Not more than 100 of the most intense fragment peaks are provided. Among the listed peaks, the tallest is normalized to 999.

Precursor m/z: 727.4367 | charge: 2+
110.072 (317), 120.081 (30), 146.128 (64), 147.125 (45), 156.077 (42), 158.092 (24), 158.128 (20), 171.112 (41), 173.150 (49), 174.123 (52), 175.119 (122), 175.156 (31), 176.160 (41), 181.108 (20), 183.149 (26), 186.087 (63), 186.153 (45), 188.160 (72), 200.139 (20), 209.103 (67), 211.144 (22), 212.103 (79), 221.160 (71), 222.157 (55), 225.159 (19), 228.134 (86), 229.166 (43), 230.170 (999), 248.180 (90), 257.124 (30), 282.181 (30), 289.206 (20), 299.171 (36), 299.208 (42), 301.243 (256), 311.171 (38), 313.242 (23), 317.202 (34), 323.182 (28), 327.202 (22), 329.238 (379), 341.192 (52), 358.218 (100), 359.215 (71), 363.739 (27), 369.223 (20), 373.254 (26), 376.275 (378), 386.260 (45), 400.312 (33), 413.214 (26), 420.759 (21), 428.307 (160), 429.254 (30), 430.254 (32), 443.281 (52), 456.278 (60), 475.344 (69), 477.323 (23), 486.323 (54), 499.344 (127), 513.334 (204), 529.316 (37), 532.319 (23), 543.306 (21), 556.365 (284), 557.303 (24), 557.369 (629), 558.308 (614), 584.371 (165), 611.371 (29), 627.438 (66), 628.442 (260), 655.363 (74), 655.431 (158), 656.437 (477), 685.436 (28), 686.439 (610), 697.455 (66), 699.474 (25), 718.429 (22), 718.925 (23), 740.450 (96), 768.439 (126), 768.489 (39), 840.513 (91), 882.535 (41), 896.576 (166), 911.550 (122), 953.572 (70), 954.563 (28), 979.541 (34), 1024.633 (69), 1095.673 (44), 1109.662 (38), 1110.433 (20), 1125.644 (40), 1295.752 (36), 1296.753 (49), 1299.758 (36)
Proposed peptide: [TMT6plex]-VGGDPIPNVK[TMT6plex] (confident)
PTMs: a TMT 6/10/11-plex tag on the N-terminus and a TMT 6/10/11-plex tag on K10; Chemical formula: C60[13C]8H114N14[15N]2O18; Calculated mass: 1452.8706 Da; Precursor mass error: -8.1 ppm; Intensity explained: 40%; Cleavages seen: 8 of 9; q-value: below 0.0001; Protein match: Titin (TTN, A0A5F5PKC5); Location: 8336-8345; Taxon: Equus caballus
Ion assignments: cleaved tag = 230.170 | a_1 = 301.243 | int(PNV) = 311.171 | b_1 = 329.238 | y_1 = 376.275 | b_2 = 386.260 | b_3 = 443.281 | y_2 = 475.344 | b_4 = 558.308 | b_5 = 655.363 | y_4 = 686.439 | precursor-NH3^2 = 718.925 | a_6 = 740.450 | b_6 = 768.439 | y_6 = 896.576 | b_8 = 979.541 | y_9 = 1125.644

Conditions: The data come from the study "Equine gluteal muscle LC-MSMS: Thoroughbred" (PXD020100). In terms of species, the sample is from Equus caballus. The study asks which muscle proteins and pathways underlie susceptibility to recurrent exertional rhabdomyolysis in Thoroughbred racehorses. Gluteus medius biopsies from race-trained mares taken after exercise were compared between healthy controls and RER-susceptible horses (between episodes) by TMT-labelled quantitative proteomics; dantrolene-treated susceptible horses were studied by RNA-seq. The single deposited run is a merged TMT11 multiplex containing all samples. Sample details: strain: Thoroughbred; material: gluteus medius muscle; mixed groups: 5 RER-susceptible and 5 control horses in one TMT11 multiplex. The peptides come from proteins digested with trypsin. The instrument in this experiment was Q Exactive HF.